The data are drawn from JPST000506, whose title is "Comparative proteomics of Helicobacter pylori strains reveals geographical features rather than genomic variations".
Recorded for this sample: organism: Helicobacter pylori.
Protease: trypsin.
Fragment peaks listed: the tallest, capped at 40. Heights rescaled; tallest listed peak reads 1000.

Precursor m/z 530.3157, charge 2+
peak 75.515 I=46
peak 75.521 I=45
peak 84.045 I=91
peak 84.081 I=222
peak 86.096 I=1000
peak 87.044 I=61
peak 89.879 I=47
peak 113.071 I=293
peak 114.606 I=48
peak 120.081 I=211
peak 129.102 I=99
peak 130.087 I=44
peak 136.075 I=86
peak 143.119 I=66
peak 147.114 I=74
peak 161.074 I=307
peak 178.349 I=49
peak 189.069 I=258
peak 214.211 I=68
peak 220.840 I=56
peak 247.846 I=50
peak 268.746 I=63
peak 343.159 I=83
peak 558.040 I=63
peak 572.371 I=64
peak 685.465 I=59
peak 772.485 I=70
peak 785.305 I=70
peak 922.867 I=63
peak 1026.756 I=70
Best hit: GMVSILQALK (prob. 99%)
Elemental formula: C47H86N12O13S
Monoisotopic mass: 1058.6158 Da
Precursor error: +1.0 ppm
Matched intensity: 60%
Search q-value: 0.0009
Protein: Flagellar P-ring protein (flgI, O25028)
Location: 321-330
Organism: Helicobacter pylori
Residues whose order the peaks leave open: G1-M2, L6-L9
Annotation: 147.114 y1, 572.371 y5, 685.465 y6, 772.485 y7, 189.069 b2, 129.102 y1-H2O, 130.087 y1-NH3, 161.074 a2, 84.045 imm(Q-NH3), 84.081 imm(K-NH3), 86.096 imm(L/I)